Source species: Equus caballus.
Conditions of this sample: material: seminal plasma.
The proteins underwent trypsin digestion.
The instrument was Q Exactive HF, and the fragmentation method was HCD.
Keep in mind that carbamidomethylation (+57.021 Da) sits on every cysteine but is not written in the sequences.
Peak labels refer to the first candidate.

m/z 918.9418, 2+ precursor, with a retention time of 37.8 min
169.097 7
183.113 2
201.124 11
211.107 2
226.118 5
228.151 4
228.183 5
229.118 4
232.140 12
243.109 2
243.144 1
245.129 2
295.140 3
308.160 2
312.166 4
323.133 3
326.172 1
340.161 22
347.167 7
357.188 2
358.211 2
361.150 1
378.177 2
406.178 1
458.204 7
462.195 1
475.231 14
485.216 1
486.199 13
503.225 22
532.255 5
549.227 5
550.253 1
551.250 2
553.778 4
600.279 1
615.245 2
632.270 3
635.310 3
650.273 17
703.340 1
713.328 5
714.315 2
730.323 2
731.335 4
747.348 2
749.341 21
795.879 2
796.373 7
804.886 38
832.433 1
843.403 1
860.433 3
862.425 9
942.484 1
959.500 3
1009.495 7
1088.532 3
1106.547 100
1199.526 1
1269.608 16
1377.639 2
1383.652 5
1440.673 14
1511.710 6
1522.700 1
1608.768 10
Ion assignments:
232.14  y2
347.17  y3
462.20  y4
549.23  y5
650.27  y6
749.34  y7
862.43  y8
1009.50  y9
1106.55  y10
553.78  y10++
1269.61  y11
635.31  y11++
1383.65  y12
1440.67  y13
1511.71  y14
1608.77  y15
804.89  y15++
229.12  b2
326.17  b3
731.34  b7
1088.53  b10
747.35  y14-H2O++
795.88  y15-H2O++
796.37  y15-NH3++
211.11  b2-H2O
308.16  b3-H2O
551.25  b6-NH3
713.33  b7-H2O
714.32  b7-NH3
201.12  a2
703.34  a7
169.10  internal PA
226.12  internal PAG
243.11  internal AGN
245.13  internal PF
340.16  internal PAGN
358.21  internal PFI
503.23  internal PAGNY
600.28  internal PAGNYP
Rank 1: EVPAGNYPFIVTSDDGR
Reliability: 99%
Modifications: none; Matched intensity: 81%; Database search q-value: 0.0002; Precursor neutral mass: 1835.869 Da